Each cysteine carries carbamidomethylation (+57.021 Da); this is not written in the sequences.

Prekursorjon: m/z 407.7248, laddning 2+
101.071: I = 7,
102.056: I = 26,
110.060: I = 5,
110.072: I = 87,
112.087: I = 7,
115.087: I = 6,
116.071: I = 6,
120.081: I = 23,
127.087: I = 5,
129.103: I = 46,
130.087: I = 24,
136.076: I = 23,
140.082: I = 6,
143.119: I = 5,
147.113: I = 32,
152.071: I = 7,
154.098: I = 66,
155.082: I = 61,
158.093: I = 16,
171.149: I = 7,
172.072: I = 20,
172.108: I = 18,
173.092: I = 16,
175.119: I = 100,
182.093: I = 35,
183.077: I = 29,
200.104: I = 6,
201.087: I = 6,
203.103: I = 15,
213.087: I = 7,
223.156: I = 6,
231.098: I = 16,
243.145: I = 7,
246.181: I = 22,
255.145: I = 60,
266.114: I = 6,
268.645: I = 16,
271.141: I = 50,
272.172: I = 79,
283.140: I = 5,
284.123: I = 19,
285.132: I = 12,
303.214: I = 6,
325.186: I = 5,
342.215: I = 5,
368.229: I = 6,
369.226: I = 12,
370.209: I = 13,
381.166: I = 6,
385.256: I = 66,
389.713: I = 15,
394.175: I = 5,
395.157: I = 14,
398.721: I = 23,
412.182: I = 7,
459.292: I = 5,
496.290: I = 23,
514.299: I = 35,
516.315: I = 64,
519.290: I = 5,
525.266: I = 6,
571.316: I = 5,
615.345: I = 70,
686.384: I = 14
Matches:
1) QATELPR (confidence 0.99)
Precursor error: +0.7 ppm
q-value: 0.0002
Protein match: Histidine biosynthesis trifunctional protein (his-3, P07685)
Location: 724-730
Organism: Neurospora crassa
Order taken from the database: none
Labelled peaks:
175.119  y1
272.172  y2
615.345  y5
385.256  y3
155.082  internal-AT-H2O
255.145  y2-NH3
514.299  y4
182.093  b2-H2O
183.077  b2-NH3
102.056  imm. E
398.721  parent-H2O²⁺
496.290  y4-H2O
284.123  b3-NH3
172.108  a2
173.092  internal-AT
158.093  y1-NH3
231.098  internal-TE
203.103  internal-TE-CO
686.384  y6
112.087  imm. R-NH3
213.087  internal-TE-H2O
412.182  b4-H2O
101.071  a1
200.104  b2
368.229  y3-NH3
525.266  b5-H2O
283.140  b3-H2O

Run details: Organism(s): Neurospora crassa. Experimental condition: strain: FGSC 2489; genotype: wild type; medium: Vogel's salts, pre-grown on 2% sucrose; treatment: D-galacturonic acid + L-rhamnose; dose: 1 mM each; time: 2 minute. Digestion of the proteins employed trypsin. These spectra were measured on Q Exactive.